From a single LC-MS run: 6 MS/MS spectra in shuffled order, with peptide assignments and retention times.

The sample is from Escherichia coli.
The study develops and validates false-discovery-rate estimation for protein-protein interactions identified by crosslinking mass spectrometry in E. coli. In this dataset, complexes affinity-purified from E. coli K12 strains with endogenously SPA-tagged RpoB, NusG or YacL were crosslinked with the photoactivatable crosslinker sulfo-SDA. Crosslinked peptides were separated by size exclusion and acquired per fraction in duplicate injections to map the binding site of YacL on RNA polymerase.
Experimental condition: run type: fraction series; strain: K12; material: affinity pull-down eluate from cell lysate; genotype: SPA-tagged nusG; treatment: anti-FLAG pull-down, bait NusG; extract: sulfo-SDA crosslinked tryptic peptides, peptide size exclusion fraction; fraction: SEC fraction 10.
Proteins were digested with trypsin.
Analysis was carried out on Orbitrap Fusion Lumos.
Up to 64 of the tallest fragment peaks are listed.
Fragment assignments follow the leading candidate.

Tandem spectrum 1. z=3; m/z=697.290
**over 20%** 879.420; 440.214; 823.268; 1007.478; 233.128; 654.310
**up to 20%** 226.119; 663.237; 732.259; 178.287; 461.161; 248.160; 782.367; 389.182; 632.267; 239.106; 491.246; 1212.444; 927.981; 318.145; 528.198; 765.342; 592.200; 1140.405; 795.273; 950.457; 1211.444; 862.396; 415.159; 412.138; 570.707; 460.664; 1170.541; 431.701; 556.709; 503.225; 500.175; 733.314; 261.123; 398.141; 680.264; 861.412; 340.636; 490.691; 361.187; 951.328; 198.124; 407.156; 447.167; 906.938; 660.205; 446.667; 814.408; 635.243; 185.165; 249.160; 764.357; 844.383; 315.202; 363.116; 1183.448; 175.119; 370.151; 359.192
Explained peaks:
internal-PQ-28: 198.124
internal-PQ: 226.119
internal-PY-28: 233.128
y2: 248.160
internal-PY: 261.123
internal-PYG: 318.145
y3-18: 359.192
internal-MAC(cam): 363.116
internal-PQY: 389.182
internal-YNE: 407.156
b6(2+): 412.138
y7-17(2+): 431.701
y7(2+): 440.214
b7(2+): 460.664
b3: 461.161
y4: 491.246
internal-C(cam)HMA: 500.175
internal-PQYN: 503.225
b9(2+): 570.707
b4: 592.200
internal-PQYNE: 632.267
a5: 635.243
y5: 654.310
b5: 663.237
internal-PQYNET: 733.314
y6-18: 764.357
y6-17: 765.342
y6: 782.367
a6: 795.273
b6: 823.268
y7-18: 861.412
y7-17: 862.396
y7: 879.420
y8: 950.457
y9: 1007.478
b9: 1140.405
y10: 1170.541
a10: 1183.448
b10: 1211.444
b10 M+1: 1212.444
Matches:
  YC(cam)HMAC(cam)PYGAPQYNETK (confidence 99%)
Retention time: 33.3 min

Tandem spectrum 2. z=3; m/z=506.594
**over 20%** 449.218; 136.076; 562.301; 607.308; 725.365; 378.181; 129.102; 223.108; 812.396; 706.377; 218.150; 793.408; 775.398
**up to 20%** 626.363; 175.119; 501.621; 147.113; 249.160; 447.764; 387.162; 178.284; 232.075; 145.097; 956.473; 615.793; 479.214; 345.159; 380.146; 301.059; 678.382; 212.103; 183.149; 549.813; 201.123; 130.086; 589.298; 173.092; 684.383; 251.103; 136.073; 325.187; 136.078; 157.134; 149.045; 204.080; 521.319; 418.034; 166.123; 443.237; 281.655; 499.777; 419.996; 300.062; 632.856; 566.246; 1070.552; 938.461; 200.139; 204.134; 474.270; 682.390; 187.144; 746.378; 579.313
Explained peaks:
y1-18: 129.102
y1-17: 130.086
Y immonium: 136.076
y1: 147.113
y2-18: 200.139
y2-17: 201.123
internal-AC(cam)-28: 204.080
y2: 218.150
internal-SY-28: 223.108
internal-AC(cam): 232.075
internal-SY: 251.103
y5(2+): 281.655
internal-LAC(cam): 345.159
y3: 378.181
internal-YTD: 380.146
y4: 449.218
b4-18: 474.270
internal-VYTD: 479.214
y5: 562.301
a5: 579.313
b5-18: 589.298
b5: 607.308
a6: 678.382
b6: 706.377
y6: 725.365
b7-18: 775.398
b7: 793.408
y7: 812.396
b8-18: 938.461
b8: 956.473
Matches:
  KVYTDVSYLAC(cam)AK (confidence 99%)
Retention time: 39.8 min

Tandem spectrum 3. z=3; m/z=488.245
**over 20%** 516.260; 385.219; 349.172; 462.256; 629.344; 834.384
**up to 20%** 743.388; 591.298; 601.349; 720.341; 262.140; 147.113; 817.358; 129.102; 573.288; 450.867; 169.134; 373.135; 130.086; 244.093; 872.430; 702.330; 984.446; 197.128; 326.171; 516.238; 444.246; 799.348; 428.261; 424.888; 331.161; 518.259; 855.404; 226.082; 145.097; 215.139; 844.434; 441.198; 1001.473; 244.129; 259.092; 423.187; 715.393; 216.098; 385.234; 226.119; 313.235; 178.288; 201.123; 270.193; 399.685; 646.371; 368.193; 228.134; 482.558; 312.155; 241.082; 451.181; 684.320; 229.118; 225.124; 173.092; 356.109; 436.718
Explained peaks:
y1-18: 129.102
y1-17: 130.086
y1: 147.113
internal-LS: 201.123
internal-NE-28: 216.098
internal-NE-18: 226.082
internal-LN: 228.134
internal-LD: 229.118
internal-EE-18: 241.082
internal-NE: 244.093
y2-18: 244.129
internal-EE: 259.092
y2: 262.140
b2: 270.193
y3-18: 331.161
y3: 349.172
b3-17: 368.193
internal-NEE: 373.135
b3: 385.219
b7(2+): 436.718
y4-18: 444.246
y4: 462.256
b4: 516.260
y5-18: 573.288
y5: 591.298
a5: 601.349
b5: 629.344
y6-18: 702.330
a6: 715.393
y6: 720.341
b6: 743.388
y7-17: 817.358
y7: 834.384
a7: 844.434
b7-17: 855.404
b7: 872.430
b8-17: 984.446
b8: 1001.473
Matches:
  RLDMLNEELSDK (confidence 99%)
Retention time: 44.8 min

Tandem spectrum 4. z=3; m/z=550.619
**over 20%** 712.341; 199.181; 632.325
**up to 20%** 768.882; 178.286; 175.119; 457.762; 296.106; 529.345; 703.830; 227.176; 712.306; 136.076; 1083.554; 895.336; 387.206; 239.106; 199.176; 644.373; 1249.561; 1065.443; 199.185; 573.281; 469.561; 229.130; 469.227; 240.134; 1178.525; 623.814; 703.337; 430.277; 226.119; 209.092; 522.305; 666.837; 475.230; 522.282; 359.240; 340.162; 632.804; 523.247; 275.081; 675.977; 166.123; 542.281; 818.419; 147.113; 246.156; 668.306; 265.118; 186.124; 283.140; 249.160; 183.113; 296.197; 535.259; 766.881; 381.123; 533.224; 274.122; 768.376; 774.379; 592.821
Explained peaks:
Y immonium: 136.076
y1: 175.119
a2: 199.181
b2: 227.176
y2-17: 229.130
y2: 246.156
internal-IC(cam): 274.122
y3: 359.240
internal-C(cam)YG: 381.123
b3: 387.206
y4: 430.277
y8(2+): 457.762
y12(3+): 475.230
y9(2+): 522.282
y5: 529.345
y10-17(2+): 542.281
y11-17(2+): 623.814
y11(2+): 632.325
y6: 644.373
y12-18(2+): 703.337
y12-17(2+): 703.830
y12(2+): 712.341
y13(2+): 768.882
y10-17: 1083.554
Matches:
  LIC(cam)YGENRDVAIAR (confidence 99%)
Retention time: 36.9 min

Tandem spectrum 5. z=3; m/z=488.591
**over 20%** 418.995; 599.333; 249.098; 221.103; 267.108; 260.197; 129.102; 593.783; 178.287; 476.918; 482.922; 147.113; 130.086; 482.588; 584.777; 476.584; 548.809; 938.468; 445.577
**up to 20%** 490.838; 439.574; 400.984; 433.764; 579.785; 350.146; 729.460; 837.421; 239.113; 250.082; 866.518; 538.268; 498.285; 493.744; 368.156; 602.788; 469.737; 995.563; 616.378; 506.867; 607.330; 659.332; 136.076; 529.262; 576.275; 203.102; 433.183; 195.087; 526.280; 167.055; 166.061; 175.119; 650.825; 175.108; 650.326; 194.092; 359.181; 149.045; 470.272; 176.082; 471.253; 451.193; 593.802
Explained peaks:
y1-18: 129.102
y1-17: 130.086
y1: 147.113
internal-TT-28: 175.108
internal-TT: 203.102
a2: 239.113
b2-18: 249.098
y2: 260.197
b2: 267.108
b3-18: 350.146
b3: 368.156
y7(2+): 433.764
y11(3+): 445.577
b4-18: 451.193
internal-LRAE: 470.272
precursor-18(3+): 482.588
precursor-18(3+) M+1: 482.922
b8-18(2+): 493.744
y8(2+): 498.285
b9-18(2+): 529.262
b9(2+): 538.268
y9(2+): 548.809
b10-18(2+): 593.783
y10(2+): 599.333
b10(2+): 602.788
y5: 616.378
b11-18(2+): 650.326
b11-18(2+) M+1: 650.825
b11(2+): 659.332
y6: 729.460
y7: 866.518
y8: 995.563
Matches:
  EHTTEHLRAELK (confidence 99%)
Retention time: 20.0 min

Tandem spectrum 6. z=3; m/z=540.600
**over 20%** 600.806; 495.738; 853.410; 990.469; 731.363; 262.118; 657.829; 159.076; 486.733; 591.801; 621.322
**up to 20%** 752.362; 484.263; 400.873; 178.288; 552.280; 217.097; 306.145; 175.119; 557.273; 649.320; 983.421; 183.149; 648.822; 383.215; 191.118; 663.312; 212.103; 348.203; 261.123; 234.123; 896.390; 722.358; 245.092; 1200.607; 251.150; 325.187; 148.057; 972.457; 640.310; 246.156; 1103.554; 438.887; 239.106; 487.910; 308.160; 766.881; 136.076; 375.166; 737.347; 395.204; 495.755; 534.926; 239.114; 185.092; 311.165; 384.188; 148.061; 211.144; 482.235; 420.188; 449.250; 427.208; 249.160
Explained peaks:
b2: 159.076
y1: 175.119
internal-PL-28: 183.149
internal-PL: 211.144
internal-NP: 212.103
y4-17(2+): 234.123
internal-HT: 239.114
y2: 246.156
internal-LH: 251.150
internal-FN: 262.118
b3: 306.145
y5(2+): 311.165
internal-NPL: 325.187
internal-PLH: 348.203
y3: 383.215
b4: 420.188
y7(2+): 427.208
y11(3+): 438.887
internal-PLHT: 449.250
y4: 484.263
y8-18(2+): 486.733
y12(3+): 487.910
y8(2+): 495.738
precursor-17(3+): 534.926
y9(2+): 552.280
y10-18(2+): 591.801
y10(2+): 600.806
y5: 621.322
y11-18(2+): 648.822
y11-17(2+): 649.320
y11(2+): 657.829
y12-18(2+): 722.358
y12(2+): 731.363
y6: 752.362
y13(2+): 766.881
y7: 853.410
y8-18: 972.457
y8: 990.469
y9: 1103.554
y10: 1200.607
Matches:
  SAFNPLHTMHTHAR (confidence 99%)
Retention time: 24.5 min